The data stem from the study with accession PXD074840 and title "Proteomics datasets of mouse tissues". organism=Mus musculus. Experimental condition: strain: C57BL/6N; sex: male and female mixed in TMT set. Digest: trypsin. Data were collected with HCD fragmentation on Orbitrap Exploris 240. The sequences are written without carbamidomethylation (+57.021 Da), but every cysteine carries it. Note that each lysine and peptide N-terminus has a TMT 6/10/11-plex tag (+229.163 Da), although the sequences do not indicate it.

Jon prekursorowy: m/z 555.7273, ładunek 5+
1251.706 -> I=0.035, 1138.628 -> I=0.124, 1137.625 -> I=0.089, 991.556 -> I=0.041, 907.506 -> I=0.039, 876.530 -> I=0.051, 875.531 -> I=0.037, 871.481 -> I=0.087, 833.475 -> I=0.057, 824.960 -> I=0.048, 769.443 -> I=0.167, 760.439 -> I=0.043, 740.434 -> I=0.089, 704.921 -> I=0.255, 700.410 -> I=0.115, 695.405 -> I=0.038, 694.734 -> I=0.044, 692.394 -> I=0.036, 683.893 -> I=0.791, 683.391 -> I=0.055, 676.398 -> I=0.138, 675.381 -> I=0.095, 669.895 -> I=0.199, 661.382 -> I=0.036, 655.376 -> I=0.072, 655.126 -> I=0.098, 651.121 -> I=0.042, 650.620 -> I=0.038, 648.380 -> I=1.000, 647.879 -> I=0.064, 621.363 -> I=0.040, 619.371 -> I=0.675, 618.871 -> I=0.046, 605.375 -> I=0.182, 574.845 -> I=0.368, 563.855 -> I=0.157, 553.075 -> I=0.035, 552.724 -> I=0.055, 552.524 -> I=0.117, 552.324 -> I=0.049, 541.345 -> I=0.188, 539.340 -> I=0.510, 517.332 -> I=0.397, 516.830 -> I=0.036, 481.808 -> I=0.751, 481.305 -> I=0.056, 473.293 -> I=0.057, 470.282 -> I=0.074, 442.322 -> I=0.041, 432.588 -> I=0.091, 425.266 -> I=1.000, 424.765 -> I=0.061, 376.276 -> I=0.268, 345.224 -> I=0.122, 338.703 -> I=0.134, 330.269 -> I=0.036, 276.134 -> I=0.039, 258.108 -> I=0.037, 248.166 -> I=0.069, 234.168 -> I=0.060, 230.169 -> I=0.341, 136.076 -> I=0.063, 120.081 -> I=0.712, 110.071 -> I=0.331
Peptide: FKDIFQEIFDKHYK 0.99
Bond coverage: 11 of 13
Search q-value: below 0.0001
Measured neutral mass: 2773.600 Da
Stretches of unproven order: F1-D3
Marked peaks:
376.276 → y1
539.340 → y2
676.398 → y3
338.703 → y3^2
517.332 → y4^2
345.224 → y4^3
574.845 → y5^2
648.380 → y6^2
432.588 → y6^3
704.921 → y7^2
470.282 → y7^3
769.443 → y8^2
833.475 → y9^2
425.266 → b3^2
481.808 → b4^2
619.371 → b6^2
683.893 → b7^2
740.434 → b8^2
871.481 → b10^2
700.410 → b11^3
760.439 → y8-H2O^2
824.960 → y9-NH3^2
473.293 → b4-NH3^2
675.381 → b7-NH3^2
552.324 → precursor-NH3^5
258.108 → internal QE
276.134 → internal FQ
110.071 → H immonium
120.081 → F immonium
136.076 → Y immonium
230.169 → tag ion
552.524 → precursor-NH3^5+i
552.724 → precursor-NH3^5+2i